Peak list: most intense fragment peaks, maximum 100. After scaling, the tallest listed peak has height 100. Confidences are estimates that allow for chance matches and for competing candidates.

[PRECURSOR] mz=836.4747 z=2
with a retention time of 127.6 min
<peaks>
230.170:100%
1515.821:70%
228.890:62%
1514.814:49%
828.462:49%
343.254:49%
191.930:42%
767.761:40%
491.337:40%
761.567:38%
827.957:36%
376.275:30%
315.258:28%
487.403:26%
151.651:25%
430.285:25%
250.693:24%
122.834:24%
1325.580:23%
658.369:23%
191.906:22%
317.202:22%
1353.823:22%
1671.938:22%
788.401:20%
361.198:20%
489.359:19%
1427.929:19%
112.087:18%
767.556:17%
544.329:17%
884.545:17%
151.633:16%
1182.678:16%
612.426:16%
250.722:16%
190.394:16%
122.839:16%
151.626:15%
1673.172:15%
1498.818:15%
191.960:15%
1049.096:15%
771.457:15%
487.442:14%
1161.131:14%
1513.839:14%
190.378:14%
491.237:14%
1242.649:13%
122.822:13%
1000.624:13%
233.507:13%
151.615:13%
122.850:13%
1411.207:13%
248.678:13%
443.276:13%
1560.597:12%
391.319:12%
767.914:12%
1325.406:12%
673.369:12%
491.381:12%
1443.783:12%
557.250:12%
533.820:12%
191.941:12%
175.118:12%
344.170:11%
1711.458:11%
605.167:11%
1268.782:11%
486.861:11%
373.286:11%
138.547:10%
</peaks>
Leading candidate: [+229.1629]-SINNLLNAINNSR
Estimated confidence: fairly high, 90%
PTMs: a TMT 6/10/11-plex tag on the N-terminus
Theoretical neutral mass: 1670.9267 Da
Backbone bonds with an ion: 7 of 12
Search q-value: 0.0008
Source protein: DNA ligase (ligA, A0AAC9LWC2)
Protein's organism: Lacticaseibacillus rhamnosus
Order not shown by the fragments: N7-S12
Explained peaks: y1 = 175.118, y7 = 788.401, y11 = 1242.649, b1 = 317.202, b2 = 430.285, b3 = 544.329, b4 = 658.369, b5 = 771.457, b6 = 884.545, precursor-NH3++ = 827.957, precursor = 1671.938, imm R-NH3 = 112.087, tag ion = 230.170, precursor-NH3++ M+1 = 828.462

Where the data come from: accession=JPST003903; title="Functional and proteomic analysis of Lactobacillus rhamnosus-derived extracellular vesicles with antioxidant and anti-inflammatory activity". This one is from Lacticaseibacillus rhamnosus. Sample details: strain: BS-Pro-8 (KCTC 15876BP); material: bacterial vesicles (extracellular vesicles and cell-derived vesicles, pooled); method: TMT 6-plex, nano-LC C18, Orbitrap Exploris 480; tmt channels: extracellular vesicles and cell-derived vesicles. Enzymatic digestion was performed using trypsin. Fragmentation was done with HCD.